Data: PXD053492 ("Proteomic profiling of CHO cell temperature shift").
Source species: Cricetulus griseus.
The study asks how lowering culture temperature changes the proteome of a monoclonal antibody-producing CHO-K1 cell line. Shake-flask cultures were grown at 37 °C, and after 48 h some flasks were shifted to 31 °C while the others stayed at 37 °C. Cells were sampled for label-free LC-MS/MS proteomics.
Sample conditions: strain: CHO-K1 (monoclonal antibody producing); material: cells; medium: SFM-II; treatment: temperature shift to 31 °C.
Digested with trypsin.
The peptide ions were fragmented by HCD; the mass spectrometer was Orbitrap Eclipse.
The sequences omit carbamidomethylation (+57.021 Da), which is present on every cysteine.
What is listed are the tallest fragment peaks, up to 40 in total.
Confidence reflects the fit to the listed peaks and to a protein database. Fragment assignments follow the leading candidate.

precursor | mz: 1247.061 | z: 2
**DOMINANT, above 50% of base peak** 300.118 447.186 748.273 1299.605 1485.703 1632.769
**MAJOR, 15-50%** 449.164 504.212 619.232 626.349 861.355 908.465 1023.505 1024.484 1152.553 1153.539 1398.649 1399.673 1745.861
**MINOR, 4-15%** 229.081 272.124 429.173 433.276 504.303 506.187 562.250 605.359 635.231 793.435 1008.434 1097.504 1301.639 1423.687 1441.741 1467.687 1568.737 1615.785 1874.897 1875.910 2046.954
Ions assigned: 300.118 b3 | 1299.605 y12 | 447.186 b4 | 1485.703 y14 | 748.273 b7 | 1632.769 y15 | 861.355 b8 | 1398.649 y13 | 1152.553 y11 | 619.232 b6 | 908.465 y9 | 1745.861 y16 | 449.164 int(FGDE) | 504.212 b5 | 1023.505 y10 | 2046.954 y19 | 793.435 y8 | 605.359 y6 | 433.276 y4 | 229.081 b2 | 272.124 a3 | 1875.910 y17 isotope | 1008.434 b9 | 1097.504 y20^2 | 1874.897 y17 | 1467.687 y14-H2O | 429.173 b4-H2O
Candidate sequences:
* [+42.0106]-ADAFGDELFSVFEDDSTTAGTKK (0.99)
Modifications: acetylation on the N-terminus
Calculated monoisotopic mass: 2492.1231 Da
Explained intensity: 81%
Cleavages seen: 16 of 22
Neutral mass: 2492.107 Da